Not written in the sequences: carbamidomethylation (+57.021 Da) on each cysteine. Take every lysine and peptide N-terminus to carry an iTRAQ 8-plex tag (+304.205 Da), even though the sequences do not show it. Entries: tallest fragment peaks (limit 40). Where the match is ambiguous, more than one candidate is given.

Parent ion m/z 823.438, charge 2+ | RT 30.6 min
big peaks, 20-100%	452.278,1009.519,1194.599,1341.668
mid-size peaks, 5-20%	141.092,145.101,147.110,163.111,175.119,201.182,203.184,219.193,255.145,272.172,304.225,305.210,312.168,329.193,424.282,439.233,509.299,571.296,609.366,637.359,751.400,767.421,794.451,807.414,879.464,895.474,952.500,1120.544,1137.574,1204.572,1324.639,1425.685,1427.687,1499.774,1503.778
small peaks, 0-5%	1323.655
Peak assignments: {"y1": 175.119, "y2": 272.172, "y3": 329.193, "y6": 571.296, "y8": 767.421, "y10": 895.474, "y11": 952.500, "y12": 1009.519, "y13": 1137.574, "y14": 1194.599, "b1": 452.278, "b2": 509.299, "b3": 637.359, "b5": 751.400, "b7": 879.464, "y2-NH3": 255.145, "y3-NH3": 312.168, "y9-NH3": 807.414, "y13-NH3": 1120.544, "a1": 424.282, "a3": 609.366, "internal PVGGQ": 439.233}
Best candidate: FGQGGAGPVGGQGPR
Estimated probability: 0.99
Modified residues: only the fixed ones; Elemental formula: C64[13C]7H112N23[15N]O21; Share of listed intensity explained: 54%; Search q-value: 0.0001; Organism: Capra hircus; Measured neutral mass: 1644.861 Da; Order not shown by the fragments: A6-G7, P8-V9, G10-Q12

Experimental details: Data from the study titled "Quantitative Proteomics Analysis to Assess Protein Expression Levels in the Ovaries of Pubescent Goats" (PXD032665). Organism: Capra hircus. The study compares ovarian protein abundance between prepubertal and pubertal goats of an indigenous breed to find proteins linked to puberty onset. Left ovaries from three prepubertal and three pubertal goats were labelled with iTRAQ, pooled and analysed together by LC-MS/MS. The sample: strain: Anhui white goat; material: ovary; itraq mix: prepubertal and pubertal ovaries. The digest was prepared with trypsin. Note that the instrument was Q Exactive HF.